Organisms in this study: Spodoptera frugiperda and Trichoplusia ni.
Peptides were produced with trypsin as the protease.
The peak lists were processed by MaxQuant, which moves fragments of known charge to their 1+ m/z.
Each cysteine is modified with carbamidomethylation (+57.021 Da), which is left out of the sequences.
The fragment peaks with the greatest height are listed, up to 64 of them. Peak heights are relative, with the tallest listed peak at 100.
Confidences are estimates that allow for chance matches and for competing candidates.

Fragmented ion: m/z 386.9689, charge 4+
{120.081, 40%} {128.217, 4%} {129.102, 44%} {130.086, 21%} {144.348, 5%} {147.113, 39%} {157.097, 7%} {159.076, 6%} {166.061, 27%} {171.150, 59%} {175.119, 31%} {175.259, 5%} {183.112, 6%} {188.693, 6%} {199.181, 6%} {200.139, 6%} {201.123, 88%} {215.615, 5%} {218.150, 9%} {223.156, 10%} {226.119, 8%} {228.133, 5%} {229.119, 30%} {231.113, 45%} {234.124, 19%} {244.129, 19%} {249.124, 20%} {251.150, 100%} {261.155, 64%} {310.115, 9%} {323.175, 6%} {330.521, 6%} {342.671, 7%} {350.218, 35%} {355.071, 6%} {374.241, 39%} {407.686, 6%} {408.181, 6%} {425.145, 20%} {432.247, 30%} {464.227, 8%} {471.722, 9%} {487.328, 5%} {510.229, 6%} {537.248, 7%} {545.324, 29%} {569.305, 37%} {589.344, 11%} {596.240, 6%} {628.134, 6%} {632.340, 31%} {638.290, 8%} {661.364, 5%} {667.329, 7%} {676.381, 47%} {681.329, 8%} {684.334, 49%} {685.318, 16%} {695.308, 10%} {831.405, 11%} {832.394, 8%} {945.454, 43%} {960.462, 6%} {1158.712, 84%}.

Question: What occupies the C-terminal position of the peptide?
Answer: Lysine (K)

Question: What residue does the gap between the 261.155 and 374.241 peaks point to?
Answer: The match is leucine or isoleucine (L/I): gap 113.086, residue mass 113.084.

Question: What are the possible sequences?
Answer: IHVAGGDHTGIIINK
Chance of being right: 99%

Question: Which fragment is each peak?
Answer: 129.102 [y(1)-H2O]; 130.086 [y(1)-NH3]; 147.113 [y(1)]; 223.156 [a(2)]; 228.133 [VAG internal]; 244.129 [y(2)-NH3]; 251.150 [b(2)]; 261.155 [y(2)]; 310.115 [GDH internal]; 350.218 [b(3)]; 374.241 [y(3)]; 432.247 [y(13)+++]; 464.227 [b(10)-H2O++]; 487.328 [y(4)]; 945.454 [b(10)]

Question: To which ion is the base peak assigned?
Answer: That peak, m/z 251.150, is b(2): the first 2 residues (IH), charge 1+.

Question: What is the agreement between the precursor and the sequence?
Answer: The deviation from the calculated m/z of 386.9690 is -0.4 ppm.

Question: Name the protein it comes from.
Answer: Uncharacterized protein LOC118268125 isoform X1 (LOC118268125, A0A9R0ECA2, Spodoptera frugiperda), residues 52 to 66 (shared; other genes: 2).